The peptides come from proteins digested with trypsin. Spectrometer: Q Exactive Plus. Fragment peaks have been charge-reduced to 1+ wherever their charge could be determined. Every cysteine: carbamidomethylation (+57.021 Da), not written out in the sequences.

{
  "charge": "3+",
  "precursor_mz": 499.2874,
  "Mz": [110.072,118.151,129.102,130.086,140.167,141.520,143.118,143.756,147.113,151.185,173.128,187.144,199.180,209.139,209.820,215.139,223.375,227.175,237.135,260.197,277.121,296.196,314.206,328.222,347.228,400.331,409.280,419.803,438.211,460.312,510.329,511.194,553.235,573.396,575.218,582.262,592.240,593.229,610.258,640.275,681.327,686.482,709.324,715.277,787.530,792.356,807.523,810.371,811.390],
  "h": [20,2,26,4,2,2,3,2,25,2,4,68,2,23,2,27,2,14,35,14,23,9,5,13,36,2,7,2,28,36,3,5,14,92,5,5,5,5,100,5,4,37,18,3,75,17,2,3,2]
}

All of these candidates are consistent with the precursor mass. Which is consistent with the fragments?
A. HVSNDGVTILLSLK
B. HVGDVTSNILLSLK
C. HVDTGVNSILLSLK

Chosen: A (HVSNDGVTILLSLK).

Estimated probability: 99%
Assignments:
110.072 imm H
129.102 y1-H2O
130.086 y1-NH3
147.113 y1
187.144 internal TI-CO
199.180 internal IL-CO
209.139 a2
215.139 internal TI
227.175 internal IL
237.135 b2
260.197 y2
277.121 b5++
296.196 internal VTI-H2O
314.206 internal VTI
328.222 internal TIL
347.228 y3
438.211 b4
460.312 y4
553.235 b5
573.396 y5
582.262 a6
593.229 b6-NH3
610.258 b6
681.327 a7
686.482 y6
709.324 b7
787.530 y7
792.356 b8-H2O
810.371 b8